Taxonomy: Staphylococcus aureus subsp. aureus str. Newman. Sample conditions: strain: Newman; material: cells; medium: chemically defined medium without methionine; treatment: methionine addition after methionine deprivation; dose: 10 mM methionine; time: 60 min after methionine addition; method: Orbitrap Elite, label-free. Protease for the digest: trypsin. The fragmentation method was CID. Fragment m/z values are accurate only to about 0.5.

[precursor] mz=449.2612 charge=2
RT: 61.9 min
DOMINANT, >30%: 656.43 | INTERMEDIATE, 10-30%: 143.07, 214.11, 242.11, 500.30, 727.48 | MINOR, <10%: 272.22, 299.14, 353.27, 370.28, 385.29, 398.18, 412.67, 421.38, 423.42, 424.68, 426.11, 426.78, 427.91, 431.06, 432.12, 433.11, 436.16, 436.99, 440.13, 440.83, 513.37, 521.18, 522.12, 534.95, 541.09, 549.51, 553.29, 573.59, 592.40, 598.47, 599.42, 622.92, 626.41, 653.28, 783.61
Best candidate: [Carbamidomethyl]-IAGVDIPR
Match probability: 0.85
Lower-ranked matches: none
Molecular formula: C39H68N12O12; Calculated monoisotopic mass: 896.5080 Da; Mass error: -0.1 ppm; Intensity explained: 82%; Bonds covered: 6 of 7; Protein match: Small ribosomal subunit protein uS13 (rpsM, A6QJ68); Residues: 4-11; Observed mass: 896.508 Da
Ions assigned: 656.43 [y(6)], 214.11 [a(2)], 500.30 [y(4)], 242.11 [b(2)], 143.07 [a(1)], 727.48 [y(7)], 299.14 [b(3)], 385.29 [y(3)], 599.42 [y(5)], 398.18 [b(4)], 513.37 [b(5)], 272.22 [y(2)], 370.28 [a(4)], 626.41 [b(6)], 598.47 [a(6)]